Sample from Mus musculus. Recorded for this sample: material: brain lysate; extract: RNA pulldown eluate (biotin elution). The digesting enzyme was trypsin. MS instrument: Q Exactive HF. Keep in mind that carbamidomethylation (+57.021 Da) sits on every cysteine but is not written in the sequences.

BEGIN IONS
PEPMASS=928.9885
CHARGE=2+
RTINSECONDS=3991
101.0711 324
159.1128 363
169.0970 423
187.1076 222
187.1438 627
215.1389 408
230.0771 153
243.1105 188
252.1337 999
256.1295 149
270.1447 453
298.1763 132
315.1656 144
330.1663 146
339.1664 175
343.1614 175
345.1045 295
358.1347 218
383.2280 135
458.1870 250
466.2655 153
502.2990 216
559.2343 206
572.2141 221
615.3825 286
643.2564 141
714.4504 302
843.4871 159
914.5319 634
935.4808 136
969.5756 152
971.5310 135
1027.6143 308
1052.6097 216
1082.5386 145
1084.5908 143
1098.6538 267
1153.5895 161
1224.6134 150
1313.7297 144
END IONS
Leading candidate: SVQNDSQALAEVLNQLK
How sure: very high
PTMs: none
Elemental formula: C78H133N23O29
Calculated mass: 1855.9640 Da
Precursor mass error: -0.8 ppm
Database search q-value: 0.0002
Protein: Desmoplakin (Dsp, E9Q557)
Explained peaks: {"101.0711": "immonium Q", "159.1128": "a2", "169.0970": "b2-H2O", "187.1076": "b2", "315.1656": "b3", "358.1347": "int QND", "502.2990": "y4", "615.3825": "y5", "714.4504": "y6", "843.4871": "y7", "914.5319": "y8", "1027.6143": "y9", "1098.6538": "y10", "1313.7297": "y12"}